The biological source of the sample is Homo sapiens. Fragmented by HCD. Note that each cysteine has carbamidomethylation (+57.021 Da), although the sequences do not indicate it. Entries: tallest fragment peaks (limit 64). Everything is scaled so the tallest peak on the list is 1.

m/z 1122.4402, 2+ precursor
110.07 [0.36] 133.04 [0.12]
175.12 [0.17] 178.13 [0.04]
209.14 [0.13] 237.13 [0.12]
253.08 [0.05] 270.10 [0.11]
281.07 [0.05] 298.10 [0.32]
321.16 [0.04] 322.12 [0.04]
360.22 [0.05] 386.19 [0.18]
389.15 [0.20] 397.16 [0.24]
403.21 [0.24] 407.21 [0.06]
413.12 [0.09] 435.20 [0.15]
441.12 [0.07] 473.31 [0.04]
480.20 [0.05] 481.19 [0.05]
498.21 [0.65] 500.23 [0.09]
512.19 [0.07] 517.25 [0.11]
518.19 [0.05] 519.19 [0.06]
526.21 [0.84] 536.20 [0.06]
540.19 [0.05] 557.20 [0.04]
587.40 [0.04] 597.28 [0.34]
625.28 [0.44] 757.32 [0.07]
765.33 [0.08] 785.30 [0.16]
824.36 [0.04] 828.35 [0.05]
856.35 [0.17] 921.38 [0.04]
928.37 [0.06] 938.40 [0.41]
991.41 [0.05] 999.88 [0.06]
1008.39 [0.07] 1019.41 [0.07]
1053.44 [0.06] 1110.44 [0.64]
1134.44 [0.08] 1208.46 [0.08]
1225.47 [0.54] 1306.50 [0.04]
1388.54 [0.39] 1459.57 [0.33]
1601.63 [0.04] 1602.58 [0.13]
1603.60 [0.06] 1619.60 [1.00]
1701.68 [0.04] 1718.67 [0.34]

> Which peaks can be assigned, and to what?
110.07  imm. H
133.04  imm. C(cam)
175.12  y1
209.14  HV-CO internal
237.13  HV internal
270.10  CH-CO internal
298.10  CH internal
386.19  y3-NH3
389.15  b3
397.16  CHV internal
403.21  y3
413.12  DCH internal
498.21  a4
500.23  y4-NH3
512.19  DCHV internal
517.25  y4
526.21  b4
557.20  CHVC internal
597.28  a5
625.28  b5
785.30  b6
824.36  y6
828.35  a7
856.35  b7
921.38  y7-NH3
928.37  y15++
938.40  y7
991.41  a8
1019.41  b8
1110.44  y9
1225.47  y10
1388.54  y11
1459.57  y12
1602.58  y13-NH3
1619.60  y13
1718.67  y14

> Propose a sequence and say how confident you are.
LDCHVCAYN(+0.98)GDNCFNPMR
Confidence in the match: almost certain, 99%

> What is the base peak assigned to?
That peak, m/z 1619.60, is y13: the last 13 residues (CAYNGDNCFNPMR), charge 1+.

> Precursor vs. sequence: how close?
Error +0.3 ppm vs. calculated m/z 1122.4399.

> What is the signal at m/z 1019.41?
The ion b8 gives the peak at m/z 1019.41; it corresponds to the first 8 residues (LDCHVCAY), charge 1+.